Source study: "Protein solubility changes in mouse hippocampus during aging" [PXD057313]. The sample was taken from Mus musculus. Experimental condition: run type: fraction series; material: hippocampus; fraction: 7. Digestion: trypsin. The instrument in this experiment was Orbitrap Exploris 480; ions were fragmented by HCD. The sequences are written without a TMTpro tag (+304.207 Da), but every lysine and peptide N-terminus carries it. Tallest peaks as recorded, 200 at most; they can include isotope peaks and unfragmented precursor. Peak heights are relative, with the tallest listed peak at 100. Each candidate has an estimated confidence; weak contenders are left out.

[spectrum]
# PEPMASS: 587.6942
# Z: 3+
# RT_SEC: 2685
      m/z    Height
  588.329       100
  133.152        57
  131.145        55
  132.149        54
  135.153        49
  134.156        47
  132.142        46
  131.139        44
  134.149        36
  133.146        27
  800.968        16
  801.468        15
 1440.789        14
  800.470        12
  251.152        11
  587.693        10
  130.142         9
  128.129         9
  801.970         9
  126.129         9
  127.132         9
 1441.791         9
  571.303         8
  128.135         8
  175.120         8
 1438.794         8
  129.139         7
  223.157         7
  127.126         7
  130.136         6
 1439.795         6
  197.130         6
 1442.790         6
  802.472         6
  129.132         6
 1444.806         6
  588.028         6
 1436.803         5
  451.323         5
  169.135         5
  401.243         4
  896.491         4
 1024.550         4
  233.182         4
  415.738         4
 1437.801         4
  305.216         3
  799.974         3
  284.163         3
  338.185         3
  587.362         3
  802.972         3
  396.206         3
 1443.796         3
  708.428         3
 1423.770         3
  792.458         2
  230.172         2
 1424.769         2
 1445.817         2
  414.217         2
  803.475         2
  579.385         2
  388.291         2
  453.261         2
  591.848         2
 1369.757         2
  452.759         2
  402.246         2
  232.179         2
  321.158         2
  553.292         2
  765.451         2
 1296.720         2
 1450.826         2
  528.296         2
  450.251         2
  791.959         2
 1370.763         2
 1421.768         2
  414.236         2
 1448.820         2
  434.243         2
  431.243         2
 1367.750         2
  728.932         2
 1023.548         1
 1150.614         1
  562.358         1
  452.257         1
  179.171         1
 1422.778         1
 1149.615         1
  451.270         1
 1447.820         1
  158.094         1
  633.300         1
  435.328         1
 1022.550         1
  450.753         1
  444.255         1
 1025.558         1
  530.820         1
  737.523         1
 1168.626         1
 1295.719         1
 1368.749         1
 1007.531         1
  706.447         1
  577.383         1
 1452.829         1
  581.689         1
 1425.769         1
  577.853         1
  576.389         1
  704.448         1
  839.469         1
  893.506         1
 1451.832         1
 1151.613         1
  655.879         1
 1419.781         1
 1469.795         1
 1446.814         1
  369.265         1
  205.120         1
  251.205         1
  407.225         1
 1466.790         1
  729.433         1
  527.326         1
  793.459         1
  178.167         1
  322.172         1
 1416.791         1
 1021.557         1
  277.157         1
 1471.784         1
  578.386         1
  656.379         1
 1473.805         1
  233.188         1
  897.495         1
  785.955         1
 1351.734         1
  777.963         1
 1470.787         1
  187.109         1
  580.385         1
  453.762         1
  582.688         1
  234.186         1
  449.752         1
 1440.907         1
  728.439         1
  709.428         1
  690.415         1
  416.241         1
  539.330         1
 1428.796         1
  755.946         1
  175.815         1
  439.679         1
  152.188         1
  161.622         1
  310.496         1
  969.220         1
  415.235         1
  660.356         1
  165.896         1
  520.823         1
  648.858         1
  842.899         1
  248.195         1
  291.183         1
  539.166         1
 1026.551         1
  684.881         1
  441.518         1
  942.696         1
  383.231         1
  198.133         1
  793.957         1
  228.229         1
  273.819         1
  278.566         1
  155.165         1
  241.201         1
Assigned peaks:
- 451.323: y1+ +K
- 579.385: y2+ +Q
- 708.428: y3+ +E
- 839.469: y4+ +M
- 896.491: y5+ +G
- 1024.550: y6+ +Q
- 737.523: b1+ +K
- 369.265: b1++
- 527.326: b4++ +QGM
- 591.848: b5++ +E
- 655.879: b6++ +Q
- 562.358: y2-NH3+
- 690.415: y3-H2O+
- 1007.531: y6-NH3+
- 581.689: p-H2O+++
- 587.693: p+++
- 305.216: whole tag
- 126.129: reporter ion
- 127.126: reporter ion
- 127.132: reporter ion
- 128.129: reporter ion
- 128.135: reporter ion
- 129.132: reporter ion
- 129.139: reporter ion
- 130.136: reporter ion
- 130.142: reporter ion
- 131.139: reporter ion
- 131.145: reporter ion
- 132.142: reporter ion
- 132.149: reporter ion
- 133.146: reporter ion
- 133.152: reporter ion
- 134.149: reporter ion
- 134.156: reporter ion
- 135.153: reporter ion
- 580.385: y2+ M+1
- 588.028: p+++ M+1
- 656.379: b6++ M+1
- 709.428: y3+ M+1
- 897.495: y5+ M+1
- 1025.558: y6+ M+1
Match: KQGMEQK
ID confidence: strong
Precursor error: +9.7 ppm
Matched intensity: 56%
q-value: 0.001
Species: Mus musculus
Order not shown by the fragments: none